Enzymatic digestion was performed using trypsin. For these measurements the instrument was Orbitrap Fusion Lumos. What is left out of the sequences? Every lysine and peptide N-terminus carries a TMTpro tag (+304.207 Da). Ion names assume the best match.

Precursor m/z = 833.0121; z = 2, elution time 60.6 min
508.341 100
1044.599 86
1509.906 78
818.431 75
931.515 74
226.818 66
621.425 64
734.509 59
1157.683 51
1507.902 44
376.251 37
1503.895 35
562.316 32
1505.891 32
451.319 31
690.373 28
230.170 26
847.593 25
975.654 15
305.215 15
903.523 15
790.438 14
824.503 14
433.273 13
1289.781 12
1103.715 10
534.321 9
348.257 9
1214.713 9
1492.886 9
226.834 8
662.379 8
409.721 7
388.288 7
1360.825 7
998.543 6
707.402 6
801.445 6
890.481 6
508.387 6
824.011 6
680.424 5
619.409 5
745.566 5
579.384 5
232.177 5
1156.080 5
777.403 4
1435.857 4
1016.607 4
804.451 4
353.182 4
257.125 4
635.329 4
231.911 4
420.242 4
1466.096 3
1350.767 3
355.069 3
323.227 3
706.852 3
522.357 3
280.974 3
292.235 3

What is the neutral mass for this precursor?
Evaluating 2 × (m/z − 1.00728) gives 1664.010 Da.

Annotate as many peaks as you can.
  508.341 y2
  1044.599 b7
  818.431 b5
  931.515 b6
  621.425 y3
  734.509 y4
  1157.683 b8
  376.251 b1
  562.316 b3
  451.319 y1
  690.373 b4
  847.593 y5
  975.654 y6
  305.215 tag ion
  903.523 a6
  790.438 a5
  824.503 prec-NH3++
  433.273 b2
  1289.781 y9
  1103.715 y7
  534.321 a3
  348.257 a1
  1214.713 b9
  662.379 a4
  824.011 prec-H2O++
  1016.607 a7
  257.125 int(QQ)

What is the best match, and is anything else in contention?
AGEQQIIIGK (0.99)

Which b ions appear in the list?
b1, b2, b3, b4, b5, b6, b7, b8 and b9.

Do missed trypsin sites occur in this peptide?
Zero.

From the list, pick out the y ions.
y1, y2, y3, y4, y5, y6, y7 and y9.